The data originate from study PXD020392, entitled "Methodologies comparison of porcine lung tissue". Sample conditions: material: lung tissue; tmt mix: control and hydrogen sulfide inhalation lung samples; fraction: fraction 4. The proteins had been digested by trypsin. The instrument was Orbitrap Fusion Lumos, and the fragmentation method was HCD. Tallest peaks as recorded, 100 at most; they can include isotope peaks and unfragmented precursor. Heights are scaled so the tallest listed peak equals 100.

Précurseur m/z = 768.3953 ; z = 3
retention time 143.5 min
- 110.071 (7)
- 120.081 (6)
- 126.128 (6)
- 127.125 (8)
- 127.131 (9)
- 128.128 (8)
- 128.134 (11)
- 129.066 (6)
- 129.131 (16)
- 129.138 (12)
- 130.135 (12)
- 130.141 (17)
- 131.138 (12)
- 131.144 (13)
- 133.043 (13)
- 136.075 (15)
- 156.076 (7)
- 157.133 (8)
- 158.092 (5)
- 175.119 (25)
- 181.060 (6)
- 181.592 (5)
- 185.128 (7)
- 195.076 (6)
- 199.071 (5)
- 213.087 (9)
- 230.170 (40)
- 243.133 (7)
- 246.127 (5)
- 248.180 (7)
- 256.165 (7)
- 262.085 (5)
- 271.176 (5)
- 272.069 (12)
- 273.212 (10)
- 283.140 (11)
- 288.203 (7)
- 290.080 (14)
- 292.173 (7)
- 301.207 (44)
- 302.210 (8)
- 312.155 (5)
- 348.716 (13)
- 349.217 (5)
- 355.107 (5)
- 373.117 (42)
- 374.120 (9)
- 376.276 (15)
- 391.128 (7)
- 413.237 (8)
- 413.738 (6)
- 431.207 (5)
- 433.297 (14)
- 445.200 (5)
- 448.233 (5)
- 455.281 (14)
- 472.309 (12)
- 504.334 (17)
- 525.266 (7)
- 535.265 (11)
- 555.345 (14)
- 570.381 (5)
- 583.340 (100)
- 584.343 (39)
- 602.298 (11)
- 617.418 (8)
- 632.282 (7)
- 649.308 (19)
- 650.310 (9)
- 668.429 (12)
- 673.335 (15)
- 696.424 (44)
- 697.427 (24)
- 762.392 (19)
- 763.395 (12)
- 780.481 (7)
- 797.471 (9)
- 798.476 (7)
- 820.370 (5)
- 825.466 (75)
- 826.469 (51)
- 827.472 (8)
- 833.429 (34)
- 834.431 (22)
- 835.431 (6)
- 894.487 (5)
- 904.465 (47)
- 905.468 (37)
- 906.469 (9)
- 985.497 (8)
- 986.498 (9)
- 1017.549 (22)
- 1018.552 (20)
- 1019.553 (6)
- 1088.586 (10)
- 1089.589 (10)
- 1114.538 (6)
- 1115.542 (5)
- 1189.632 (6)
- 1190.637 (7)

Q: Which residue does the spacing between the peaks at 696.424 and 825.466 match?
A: The step is 129.042; glutamate (E) has residue mass 129.043 and matches it.

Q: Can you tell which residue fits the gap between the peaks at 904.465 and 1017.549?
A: The gap is 113.084, which matches leucine or isoleucine (L/I), residue mass 113.084.

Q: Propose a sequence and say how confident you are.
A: [+229.1629]-APGQLEC[+57.0215]ETAIAALNSC[+57.0215]LR (confidence 0.99)

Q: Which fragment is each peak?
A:
| m/z | ion |
|---|---|
| 583.340 | b4 |
| 825.466 | b6 |
| 826.469 | b6 13C |
| 904.465 | y8 |
| 301.207 | b1 |
| 696.424 | b5 |
| 373.117 | int. C[+57.0215]ET-H2O |
| 230.170 | tag ion |
| 584.343 | b4 13C |
| 905.468 | y8 13C |
| 833.429 | y7 |
| 175.119 | y1 |
| 697.427 | b5 13C |
| 1017.549 | y9 |
| 834.431 | y7 13C |
| 1018.552 | y9 13C |
| 762.392 | y6 |
| 649.308 | y5 |
| 130.141 | reporter |
| 129.131 | reporter |
| 455.281 | b3 |
| 290.080 | int. EC[+57.0215] |
| 555.345 | a4 |
| 133.043 | imm(C(cam)) |
| 131.144 | reporter |
| 763.395 | y6 13C |
| 272.069 | int. EC[+57.0215]-H2O |
| 130.135 | reporter |
| 131.138 | reporter |
| 668.429 | a5 |
| 129.138 | reporter |
| 283.140 | int. PGQ |
| 535.265 | y4 |
| 128.134 | reporter |
| 273.212 | a1 |
| 1089.589 | y10 13C |
| 1088.586 | y10 |
| 797.471 | a6 |
| 127.131 | reporter |
| 986.498 | b7 13C |
| 906.469 | y8 13C2 |
| 650.310 | y5 13C |
| 374.120 | int. C[+57.0215]ET-H2O 13C |
| 157.133 | int. AI-CO |
| 128.128 | reporter |
| 302.210 | b1 13C |
| 985.497 | b7 |
| 827.472 | b6 13C2 |
| 127.125 | reporter |
| 256.165 | int. AIA |
| 798.476 | a6 13C |
| 1190.637 | y11 13C |
| 243.133 | int. LE |
| 391.128 | int. C[+57.0215]ET |
| 185.128 | int. AI |
| 525.266 | int. PGQLE |
| 632.282 | y5-NH3 |
| 288.203 | y2 |
| 1114.538 | b8 |
| 1019.553 | y9 13C2 |
| 1189.632 | y11 |
| 835.431 | y7 13C2 |
| 126.128 | reporter |
| 158.092 | y1-NH3 |
| 431.207 | y3-NH3 |
| 262.085 | int. EC[+57.0215]-CO |
| 1115.542 | b8 13C |
| 271.176 | y2-NH3 |
| 448.233 | y3 |
Looks chimeric with: [+229.1629]-GEADAM[+15.9949]SLDGGYIYIAGK[+229.1629], 3+, precursor 769.06. Ions: y1 376.276, y2 433.297, y3 504.334, b4 602.298, y4 617.418, b5 673.335, y5 780.481, b6 820.370